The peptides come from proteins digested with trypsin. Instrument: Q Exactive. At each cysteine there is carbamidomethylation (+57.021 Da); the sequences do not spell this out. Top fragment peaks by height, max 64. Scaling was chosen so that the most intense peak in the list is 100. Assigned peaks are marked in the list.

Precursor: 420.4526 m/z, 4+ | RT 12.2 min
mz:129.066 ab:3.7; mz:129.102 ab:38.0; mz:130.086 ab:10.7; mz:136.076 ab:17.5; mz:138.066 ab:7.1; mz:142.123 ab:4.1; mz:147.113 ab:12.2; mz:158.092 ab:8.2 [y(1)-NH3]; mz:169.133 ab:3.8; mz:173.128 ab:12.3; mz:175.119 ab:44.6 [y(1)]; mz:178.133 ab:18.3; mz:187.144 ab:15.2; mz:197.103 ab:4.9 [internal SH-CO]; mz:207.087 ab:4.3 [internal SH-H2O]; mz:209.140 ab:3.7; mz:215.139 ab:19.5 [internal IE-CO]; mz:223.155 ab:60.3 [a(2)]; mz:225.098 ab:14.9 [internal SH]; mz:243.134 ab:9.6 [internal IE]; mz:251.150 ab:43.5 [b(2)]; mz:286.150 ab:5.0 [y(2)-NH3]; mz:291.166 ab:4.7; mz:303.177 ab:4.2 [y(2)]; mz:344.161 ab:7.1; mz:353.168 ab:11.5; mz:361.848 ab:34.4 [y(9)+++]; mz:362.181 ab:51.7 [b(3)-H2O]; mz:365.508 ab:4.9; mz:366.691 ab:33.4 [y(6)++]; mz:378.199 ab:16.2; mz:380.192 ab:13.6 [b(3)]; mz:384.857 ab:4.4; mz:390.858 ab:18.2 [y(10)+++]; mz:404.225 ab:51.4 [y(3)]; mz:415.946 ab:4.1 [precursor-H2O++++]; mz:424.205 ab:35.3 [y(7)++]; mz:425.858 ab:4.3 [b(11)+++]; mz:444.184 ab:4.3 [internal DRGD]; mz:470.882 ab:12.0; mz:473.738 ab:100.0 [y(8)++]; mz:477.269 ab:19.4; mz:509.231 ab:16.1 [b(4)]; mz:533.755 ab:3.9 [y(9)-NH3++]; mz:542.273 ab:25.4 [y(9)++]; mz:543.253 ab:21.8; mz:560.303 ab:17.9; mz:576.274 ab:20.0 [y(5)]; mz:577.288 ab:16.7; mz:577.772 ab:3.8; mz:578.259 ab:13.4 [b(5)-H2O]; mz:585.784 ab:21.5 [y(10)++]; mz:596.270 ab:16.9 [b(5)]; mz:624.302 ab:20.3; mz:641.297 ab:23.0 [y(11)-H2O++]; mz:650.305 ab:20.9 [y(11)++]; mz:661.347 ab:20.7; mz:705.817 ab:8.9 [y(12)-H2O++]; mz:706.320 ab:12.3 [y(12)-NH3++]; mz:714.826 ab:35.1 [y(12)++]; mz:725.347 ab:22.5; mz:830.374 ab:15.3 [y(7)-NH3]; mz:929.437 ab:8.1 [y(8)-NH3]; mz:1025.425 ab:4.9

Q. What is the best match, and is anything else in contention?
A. HIEESHVDRGDTQR, probability 0.99

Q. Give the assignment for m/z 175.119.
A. It is y(1) at m/z 175.119: the last residue (R), charge 1+.

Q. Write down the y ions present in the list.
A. y1, y2, y3, y5, y6, y7, y8, y9, y10, y11 and y12.